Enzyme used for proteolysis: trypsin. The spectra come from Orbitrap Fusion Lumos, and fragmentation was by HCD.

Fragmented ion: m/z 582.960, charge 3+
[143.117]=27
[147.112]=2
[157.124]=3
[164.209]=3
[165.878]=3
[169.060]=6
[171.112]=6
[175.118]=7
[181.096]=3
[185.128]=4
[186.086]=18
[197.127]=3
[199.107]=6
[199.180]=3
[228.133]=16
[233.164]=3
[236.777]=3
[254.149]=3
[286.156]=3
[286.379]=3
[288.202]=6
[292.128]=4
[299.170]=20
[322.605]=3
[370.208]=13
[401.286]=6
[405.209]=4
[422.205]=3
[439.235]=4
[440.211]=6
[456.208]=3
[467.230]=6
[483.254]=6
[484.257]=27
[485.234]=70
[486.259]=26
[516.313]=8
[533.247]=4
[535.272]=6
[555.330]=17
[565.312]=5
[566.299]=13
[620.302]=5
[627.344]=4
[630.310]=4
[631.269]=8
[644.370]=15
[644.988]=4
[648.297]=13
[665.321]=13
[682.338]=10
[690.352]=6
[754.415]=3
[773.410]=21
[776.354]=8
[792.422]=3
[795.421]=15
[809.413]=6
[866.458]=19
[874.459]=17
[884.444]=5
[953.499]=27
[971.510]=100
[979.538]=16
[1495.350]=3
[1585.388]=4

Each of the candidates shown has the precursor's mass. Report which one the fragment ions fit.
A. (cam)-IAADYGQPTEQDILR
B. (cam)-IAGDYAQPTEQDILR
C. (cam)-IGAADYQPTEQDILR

Choice C ((cam)-IGAADYQPTEQDILR).

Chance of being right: 90%
Fragment matches:
143.117	a1
171.112	b1
175.118	y1
181.096	internal PT-H2O
199.107	internal PT
228.133	b2
288.202	y2
292.128	internal YQ
299.170	b3
370.208	b4
401.286	y3
456.208	internal QPTE
485.234	b5
486.259	y8^2
516.313	y4
620.302	a6
627.344	y5-NH3
644.370	y5
648.297	b6
773.410	y6
776.354	b7
874.459	y7
953.499	y8-H2O
971.510	y8